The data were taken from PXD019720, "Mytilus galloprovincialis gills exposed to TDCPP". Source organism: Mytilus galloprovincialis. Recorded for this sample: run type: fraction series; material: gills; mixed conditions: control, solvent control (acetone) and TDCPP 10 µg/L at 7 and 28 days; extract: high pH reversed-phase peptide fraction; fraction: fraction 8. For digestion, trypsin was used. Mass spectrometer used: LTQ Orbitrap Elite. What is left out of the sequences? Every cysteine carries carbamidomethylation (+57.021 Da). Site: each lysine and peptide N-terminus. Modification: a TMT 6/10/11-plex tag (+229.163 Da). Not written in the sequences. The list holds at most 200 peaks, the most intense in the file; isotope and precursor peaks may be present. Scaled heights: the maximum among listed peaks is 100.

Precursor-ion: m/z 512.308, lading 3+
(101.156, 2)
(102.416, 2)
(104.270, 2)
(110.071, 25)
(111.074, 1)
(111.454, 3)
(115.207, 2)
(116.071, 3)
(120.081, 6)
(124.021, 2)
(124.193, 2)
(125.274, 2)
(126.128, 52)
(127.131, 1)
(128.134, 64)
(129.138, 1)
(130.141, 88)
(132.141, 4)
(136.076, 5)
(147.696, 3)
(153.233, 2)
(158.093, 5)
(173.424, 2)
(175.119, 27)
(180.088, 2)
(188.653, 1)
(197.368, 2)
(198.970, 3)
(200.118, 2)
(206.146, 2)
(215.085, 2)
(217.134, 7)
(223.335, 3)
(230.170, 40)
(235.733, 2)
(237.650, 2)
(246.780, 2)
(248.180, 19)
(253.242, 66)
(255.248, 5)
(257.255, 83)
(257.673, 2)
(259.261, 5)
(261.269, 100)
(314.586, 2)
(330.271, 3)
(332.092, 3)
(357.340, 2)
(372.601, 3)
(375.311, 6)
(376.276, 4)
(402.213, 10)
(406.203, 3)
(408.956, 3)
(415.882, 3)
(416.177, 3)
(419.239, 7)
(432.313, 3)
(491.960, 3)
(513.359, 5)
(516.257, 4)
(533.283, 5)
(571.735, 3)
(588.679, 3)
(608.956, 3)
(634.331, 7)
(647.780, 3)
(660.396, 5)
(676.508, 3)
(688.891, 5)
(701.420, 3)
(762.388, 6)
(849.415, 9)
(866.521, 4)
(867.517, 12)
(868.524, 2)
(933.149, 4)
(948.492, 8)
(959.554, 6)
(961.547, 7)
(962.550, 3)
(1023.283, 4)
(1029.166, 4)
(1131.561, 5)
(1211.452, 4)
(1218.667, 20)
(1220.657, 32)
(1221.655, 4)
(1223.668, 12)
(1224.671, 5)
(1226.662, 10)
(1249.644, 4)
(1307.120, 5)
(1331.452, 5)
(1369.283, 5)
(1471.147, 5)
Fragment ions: 175.12 = y1, 419.24 = y3, 533.28 = y4, 634.33 = y5, 762.39 = y6, 849.42 = y7, 948.49 = y8, 158.09 = y1-NH3, 402.21 = y3-NH3, 516.26 = y4-NH3, 120.08 = immonium F, 230.17 = cleaved tag, 126.13 = tag reporter, 127.13 = tag reporter, 128.13 = tag reporter, 129.14 = tag reporter, 130.14 = tag reporter
Best match: KVSQTNPFR
Confidence in the match: 0.90
Theoretical neutral mass: 1533.9033 Da | Bonds covered: 7 of 8 | Source protein: Leucine zipper transcription factor-like protein 1 (MGAL_10B078269, A0A8B6EUH6) | Protein positions: 260-268 | Neutral mass: 1533.902 Da